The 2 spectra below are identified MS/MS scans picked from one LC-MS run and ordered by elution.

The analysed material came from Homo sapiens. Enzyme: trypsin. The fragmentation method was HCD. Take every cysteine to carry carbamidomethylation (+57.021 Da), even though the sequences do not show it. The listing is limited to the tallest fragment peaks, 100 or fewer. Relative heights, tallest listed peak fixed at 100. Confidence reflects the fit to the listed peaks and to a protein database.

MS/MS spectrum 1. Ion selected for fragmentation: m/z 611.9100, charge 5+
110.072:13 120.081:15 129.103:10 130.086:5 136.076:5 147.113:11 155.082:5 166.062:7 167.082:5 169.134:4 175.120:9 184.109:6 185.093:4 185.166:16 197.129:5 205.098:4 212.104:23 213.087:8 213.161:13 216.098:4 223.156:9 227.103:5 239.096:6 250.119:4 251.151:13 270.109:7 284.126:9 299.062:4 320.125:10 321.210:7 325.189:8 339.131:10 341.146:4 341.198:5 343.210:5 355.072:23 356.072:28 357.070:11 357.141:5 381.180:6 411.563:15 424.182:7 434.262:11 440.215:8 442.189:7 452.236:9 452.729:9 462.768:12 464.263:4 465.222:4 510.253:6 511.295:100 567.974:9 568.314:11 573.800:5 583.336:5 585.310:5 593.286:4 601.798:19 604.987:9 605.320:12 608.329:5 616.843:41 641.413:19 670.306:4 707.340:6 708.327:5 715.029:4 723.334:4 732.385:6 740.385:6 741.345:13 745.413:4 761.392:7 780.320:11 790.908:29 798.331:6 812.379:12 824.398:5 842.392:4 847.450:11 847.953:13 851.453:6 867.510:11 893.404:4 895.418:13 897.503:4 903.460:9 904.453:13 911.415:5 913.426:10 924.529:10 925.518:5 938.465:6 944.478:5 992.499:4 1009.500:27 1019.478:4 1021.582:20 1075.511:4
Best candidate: APVQDTEATPGEGTPDGSLPNPGPEPAKGLR (0.90)
Formula: C130H207N37O48; Bond coverage: 12 of 30
Fragment ions:
- 175.120: y1
- 270.109: int PDG
- 284.126: int PGE
- 321.210: y6^2
- 325.189: int PVQ
- 341.146: int PGEG
- 341.198: y10^3
- 357.141: int PDGS
- 381.180: int PGPE
- 411.563: y12^3
- 434.262: y8^2
- 440.215: int PVQD
- 462.768: y9^2
- 511.295: y10^2
- 567.974: y17^3
- 568.314: y11^2
- 608.329: y12-17^2
- 616.843: y12^2
- 641.413: y6
- 670.306: int PVQDTE
- 715.029: y22^3
- 723.334: b7-18
- 741.345: b7
- 745.413: y15^2
- 812.379: b8
- 851.453: y17^2
- 867.510: y8
- 895.418: b9-18
- 913.426: b9
- 924.529: y9
- 1021.582: y10

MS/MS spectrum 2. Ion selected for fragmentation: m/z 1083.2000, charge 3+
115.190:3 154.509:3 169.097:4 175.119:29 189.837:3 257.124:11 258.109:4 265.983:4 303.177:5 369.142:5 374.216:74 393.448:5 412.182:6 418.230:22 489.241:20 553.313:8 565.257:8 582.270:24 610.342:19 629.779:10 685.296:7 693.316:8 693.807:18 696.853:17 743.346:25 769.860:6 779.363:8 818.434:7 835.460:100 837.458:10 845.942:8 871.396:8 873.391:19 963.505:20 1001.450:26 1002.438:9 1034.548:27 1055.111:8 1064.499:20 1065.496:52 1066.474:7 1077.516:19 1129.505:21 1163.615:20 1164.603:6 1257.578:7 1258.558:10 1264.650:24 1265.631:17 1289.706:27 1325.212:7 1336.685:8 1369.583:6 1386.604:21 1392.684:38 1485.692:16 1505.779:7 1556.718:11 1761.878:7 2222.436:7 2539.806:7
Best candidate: (ac)-LYQHYQQQQQVAGGALGATEAQPQGHLQR (0.90)
Formula: C140H215N45O45; Bond coverage: 12 of 28
Fragment ions:
- 175.119: y1
- 257.124: int AGGA
- 303.177: y2
- 418.230: y7^2
- 553.313: y4
- 610.342: y5
- 696.853: y13^2
- 779.363: b12^2
- 818.434: y7-17
- 835.460: y7
- 845.942: y17^2
- 963.505: y8
- 1034.548: y9
- 1077.516: parent-17^3
- 1264.650: y11
- 1392.684: y13
- 1505.779: y14
- 1761.878: y18